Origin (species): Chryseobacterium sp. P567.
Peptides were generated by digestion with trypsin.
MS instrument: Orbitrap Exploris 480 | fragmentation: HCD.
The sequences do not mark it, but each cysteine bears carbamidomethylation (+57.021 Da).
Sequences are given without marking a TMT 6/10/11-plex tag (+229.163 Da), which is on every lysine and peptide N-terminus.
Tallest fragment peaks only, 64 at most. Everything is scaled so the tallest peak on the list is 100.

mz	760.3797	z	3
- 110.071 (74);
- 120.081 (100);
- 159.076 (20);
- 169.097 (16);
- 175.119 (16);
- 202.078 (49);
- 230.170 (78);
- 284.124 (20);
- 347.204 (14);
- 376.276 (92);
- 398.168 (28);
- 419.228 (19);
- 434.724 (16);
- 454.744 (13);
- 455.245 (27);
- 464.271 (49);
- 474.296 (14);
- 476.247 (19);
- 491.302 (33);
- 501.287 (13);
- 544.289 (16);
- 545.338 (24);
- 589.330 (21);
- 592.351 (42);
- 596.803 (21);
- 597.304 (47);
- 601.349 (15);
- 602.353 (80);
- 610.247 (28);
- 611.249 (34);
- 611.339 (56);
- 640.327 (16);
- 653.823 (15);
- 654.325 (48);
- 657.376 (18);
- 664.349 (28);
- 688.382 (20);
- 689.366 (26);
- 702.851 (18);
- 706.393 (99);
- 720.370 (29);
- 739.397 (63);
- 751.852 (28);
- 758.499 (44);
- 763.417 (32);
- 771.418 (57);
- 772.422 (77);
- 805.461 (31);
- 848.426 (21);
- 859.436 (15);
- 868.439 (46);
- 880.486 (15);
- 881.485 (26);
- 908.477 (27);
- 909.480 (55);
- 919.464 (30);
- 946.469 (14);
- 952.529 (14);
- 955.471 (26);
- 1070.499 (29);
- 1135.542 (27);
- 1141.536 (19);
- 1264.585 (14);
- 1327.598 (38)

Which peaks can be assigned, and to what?
120.08 → Imm-F
706.39 → y4
376.28 → y1
230.17 → cleaved tag
739.40 → b4
611.34 → b3
464.27 → b2
654.33 → y10-NH3++
868.44 → b5
592.35 → y3
1327.60 → b10
491.30 → y2
805.46 → y5
1070.50 → b7
689.37 → y4-NH3
955.47 → b6
596.80 → y9-NH3++
688.38 → y4-H2O
1141.54 → b8
653.82 → y10-H2O++
952.53 → y6

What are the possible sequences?
AYFQESN[Deamidated]AADFVNTDK, 0.99

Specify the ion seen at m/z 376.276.
The ion y1 accounts for m/z 376.276: the last residue (K), charge 1+.